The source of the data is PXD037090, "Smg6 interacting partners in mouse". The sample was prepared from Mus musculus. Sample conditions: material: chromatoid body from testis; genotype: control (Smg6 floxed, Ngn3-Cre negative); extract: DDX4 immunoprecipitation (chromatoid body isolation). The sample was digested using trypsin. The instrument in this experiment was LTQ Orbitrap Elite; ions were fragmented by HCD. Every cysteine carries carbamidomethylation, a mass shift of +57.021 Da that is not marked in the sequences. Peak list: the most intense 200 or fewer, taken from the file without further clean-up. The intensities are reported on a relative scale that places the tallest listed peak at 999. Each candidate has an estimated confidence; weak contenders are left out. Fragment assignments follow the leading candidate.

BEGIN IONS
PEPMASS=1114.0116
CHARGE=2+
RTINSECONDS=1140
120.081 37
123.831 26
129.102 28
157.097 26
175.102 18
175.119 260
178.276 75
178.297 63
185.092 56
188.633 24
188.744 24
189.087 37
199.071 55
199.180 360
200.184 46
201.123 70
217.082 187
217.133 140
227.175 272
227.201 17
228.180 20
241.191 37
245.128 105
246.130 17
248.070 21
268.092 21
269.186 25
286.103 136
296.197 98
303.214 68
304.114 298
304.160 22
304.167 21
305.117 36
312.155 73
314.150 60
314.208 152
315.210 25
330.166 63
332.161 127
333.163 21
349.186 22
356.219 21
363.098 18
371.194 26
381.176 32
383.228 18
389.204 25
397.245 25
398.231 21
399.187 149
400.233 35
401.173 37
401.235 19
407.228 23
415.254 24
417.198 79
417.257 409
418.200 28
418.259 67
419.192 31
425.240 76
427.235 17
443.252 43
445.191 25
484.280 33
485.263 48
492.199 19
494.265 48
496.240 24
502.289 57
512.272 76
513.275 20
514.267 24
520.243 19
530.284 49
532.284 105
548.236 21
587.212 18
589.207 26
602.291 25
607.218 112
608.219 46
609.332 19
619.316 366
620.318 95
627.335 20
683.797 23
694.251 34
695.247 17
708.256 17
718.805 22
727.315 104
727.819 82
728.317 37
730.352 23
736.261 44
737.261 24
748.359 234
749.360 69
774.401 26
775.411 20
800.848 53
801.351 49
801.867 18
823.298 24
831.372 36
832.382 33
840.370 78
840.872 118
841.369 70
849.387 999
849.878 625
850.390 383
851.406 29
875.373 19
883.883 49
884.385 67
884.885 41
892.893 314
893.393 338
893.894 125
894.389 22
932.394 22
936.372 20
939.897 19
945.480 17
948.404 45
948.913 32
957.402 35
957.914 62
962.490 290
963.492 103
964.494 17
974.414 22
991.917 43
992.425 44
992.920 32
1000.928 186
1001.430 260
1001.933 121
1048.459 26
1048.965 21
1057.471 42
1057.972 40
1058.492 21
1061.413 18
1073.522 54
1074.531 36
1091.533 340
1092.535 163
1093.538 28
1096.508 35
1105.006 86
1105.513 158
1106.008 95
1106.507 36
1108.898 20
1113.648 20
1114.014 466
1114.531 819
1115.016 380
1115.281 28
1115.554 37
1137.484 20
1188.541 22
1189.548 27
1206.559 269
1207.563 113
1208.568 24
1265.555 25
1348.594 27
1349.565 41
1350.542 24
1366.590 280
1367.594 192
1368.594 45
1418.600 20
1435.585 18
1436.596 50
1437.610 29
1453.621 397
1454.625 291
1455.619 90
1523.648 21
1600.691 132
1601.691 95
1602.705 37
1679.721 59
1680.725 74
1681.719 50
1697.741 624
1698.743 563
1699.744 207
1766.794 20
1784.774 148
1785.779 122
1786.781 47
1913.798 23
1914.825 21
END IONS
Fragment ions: 120.081 -> Imm-F | 157.097 -> int SP-CO | 175.119 -> y1 | 185.092 -> int SP | 189.087 -> int SE-CO | 199.071 -> int SE-H2O | 199.180 -> a2 | 200.184 -> a2 M+1 | 201.123 -> int LS | 217.082 -> int SE | 217.133 -> int PF-CO | 227.175 -> b2 | 228.180 -> b2 M+1 | 245.128 -> int PF | 246.130 -> int PF M+1 | 248.070 -> int SC | 286.103 -> int SES-H2O | 296.197 -> b3-H2O | 303.214 -> y2 | 304.114 -> int SES | 305.117 -> int SES M+1 | 312.155 -> int LSE-H2O | 314.150 -> int SPF-H2O | 314.208 -> b3 | 315.210 -> b3 M+1 | 330.166 -> int LSE | 332.161 -> int SPF | 333.163 -> int SPF M+1 | 363.098 -> int SCD | 400.233 -> y3-NH3 | 401.235 -> y3-NH3 M+1 | 415.254 -> a4 | 417.198 -> int LSES | 417.257 -> y3 | 418.200 -> int LSES M+1 | 418.259 -> y3 M+1 | 419.192 -> int SPFS | 425.240 -> b4-H2O | 443.252 -> b4 | 502.289 -> a5 | 512.272 -> b5-H2O | 513.275 -> b5-H2O M+1 | 530.284 -> b5 | 532.284 -> y4 | 602.291 -> y5-NH3 | 607.218 -> int PFSCD | 608.219 -> int PFSCD M+1 | 619.316 -> y5 | 620.318 -> y5 M+1 | 627.335 -> b6 | 683.797 -> y11(2+) | 718.805 -> y12-NH3(2+) | 727.315 -> y12(2+) | 727.819 -> y12(2+) M+1 | 728.317 -> y12(2+) M+2 | 730.352 -> y6-H2O | 736.261 -> int PFSCDE | 737.261 -> int PFSCDE M+1 | 748.359 -> y6 | 749.360 -> y6 M+1 | 774.401 -> b7 | 775.411 -> b7 M+1 | 800.848 -> y13(2+) | 801.351 -> y13(2+) M+1 | 840.370 -> y14-H2O(2+) | 840.872 -> y14-H2O(2+) M+1 | 841.369 -> y14-H2O(2+) M+2 | 883.883 -> y15-H2O(2+) | 884.385 -> y15-NH3(2+) | 884.885 -> y15-NH3(2+) M+1 | 892.893 -> y15(2+) | 893.393 -> y15(2+) M+1 | 893.894 -> y15(2+) M+2 | 894.389 -> y15(2+) M+3 | 948.404 -> y16-H2O(2+) | 948.913 -> y16-H2O(2+) M+1 | 962.490 -> y8 | 963.492 -> y8 M+1 | 964.494 -> y8 M+2 | 991.917 -> y17-H2O(2+) | 992.425 -> y17-H2O(2+) M+1 | 992.920 -> y17-H2O(2+) M+2 | 1000.928 -> y17(2+) | 1001.430 -> y17(2+) M+1 | 1001.933 -> y17(2+) M+2 | 1048.459 -> y18-H2O(2+) | 1048.965 -> y18-H2O(2+) M+1 | 1057.471 -> y18(2+) | 1057.972 -> y18(2+) M+1 | 1073.522 -> y9-H2O | 1074.531 -> y9-H2O M+1 | 1091.533 -> y9 | 1092.535 -> y9 M+1 | 1093.538 -> y9 M+2 | 1105.006 -> precursor-H2O(2+) | 1105.513 -> precursor-H2O(2+) M+1 | 1106.008 -> precursor-H2O(2+) M+2 | 1106.507 -> precursor-H2O(2+) M+3 | 1114.014 -> precursor(2+) | 1188.541 -> y10-H2O | 1189.548 -> y10-H2O M+1 | 1206.559 -> y10 | 1207.563 -> y10 M+1 | 1208.568 -> y10 M+2 | 1349.565 -> y11-NH3 | 1366.590 -> y11 | 1367.594 -> y11 M+1 | 1368.594 -> y11 M+2 | 1436.596 -> y12-NH3 | 1437.610 -> y12-NH3 M+1 | 1453.621 -> y12 | 1454.625 -> y12 M+1 | 1455.619 -> y12 M+2 | 1600.691 -> y13 | 1601.691 -> y13 M+1 | 1602.705 -> y13 M+2 | 1679.721 -> y14-H2O | 1680.725 -> y14-NH3 | 1681.719 -> y14-NH3 M+1 | 1697.741 -> y14 | 1698.743 -> y14 M+1 | 1699.744 -> y14 M+2 | 1784.774 -> y15 | 1785.779 -> y15 M+1 | 1786.781 -> y15 M+2
Peptide candidates:
1. LLSESPFSCDELTESDNKR (99%)
Modifications: only the fixed ones; Chemical formula: C92H147N25O37S; Calculated monoisotopic mass: 2226.0110 Da; Explained intensity: 72%; Backbone bonds with an ion: 17 of 18; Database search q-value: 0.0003; Protein: A-kinase anchor protein 4 (Akap4, Q60662); Residues: 638-656; Organism: Mus musculus; Measured neutral mass: 2226.009 Da; Order not fixed by the main ion series: L12-T13